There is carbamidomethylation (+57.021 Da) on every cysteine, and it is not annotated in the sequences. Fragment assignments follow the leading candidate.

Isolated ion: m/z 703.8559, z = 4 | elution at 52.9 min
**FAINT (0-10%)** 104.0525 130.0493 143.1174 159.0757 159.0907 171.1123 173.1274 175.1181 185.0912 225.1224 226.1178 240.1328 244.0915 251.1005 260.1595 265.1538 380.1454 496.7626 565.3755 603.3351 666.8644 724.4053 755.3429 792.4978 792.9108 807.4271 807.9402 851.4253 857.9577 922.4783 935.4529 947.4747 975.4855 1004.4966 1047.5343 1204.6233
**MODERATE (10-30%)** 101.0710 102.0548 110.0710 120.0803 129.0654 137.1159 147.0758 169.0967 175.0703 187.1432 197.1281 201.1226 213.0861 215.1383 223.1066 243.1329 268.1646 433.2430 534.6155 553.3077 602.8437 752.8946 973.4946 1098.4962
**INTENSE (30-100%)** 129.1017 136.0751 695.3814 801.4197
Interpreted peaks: 175.1181: y1 | 496.7626: y8++ | 553.3077: y9++ | 602.8437: y10++ | 666.8644: y11++ | 695.3814: y12++ | 752.8946: y13++ | 801.4197: y14++ | 534.6155: y14+++ | 857.9577: y15++ | 922.4783: y16++ | 1047.5343: y18++ | 175.0703: b2 | 1098.4962: b10 | 975.4855: y8-NH3 | 792.9108: y14-NH3++ | 244.0915: b3-H2O | 147.0758: a2 | 143.1174: IG-CO internal | 171.1123: IG internal | 173.1274: SL-CO internal | 185.0912: PD-CO internal | 187.1432: IT-CO internal | 197.1281: IT-H2O internal | 201.1226: SL internal | 213.0861: PD internal | 215.1383: IT internal | 223.1066: SY-CO internal | 225.1224: LE-H2O internal | 243.1329: LE internal | 251.1005: SY internal | 380.1454: SYE internal | 101.0710: imm Q | 102.0548: imm E | 120.0803: imm F | 136.0751: imm Y
Assignment: SSSSLEKSYELPDGQVITIGNERFR (confidence 99%)
Chemical formula: C121H194N34O43 | Monoisotopic mass: 2811.4039 Da | Intensity explained: 67% | Precursor neutral mass: 2811.394 Da

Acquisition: This sample is of Homo sapiens origin. Fragmentation by HCD.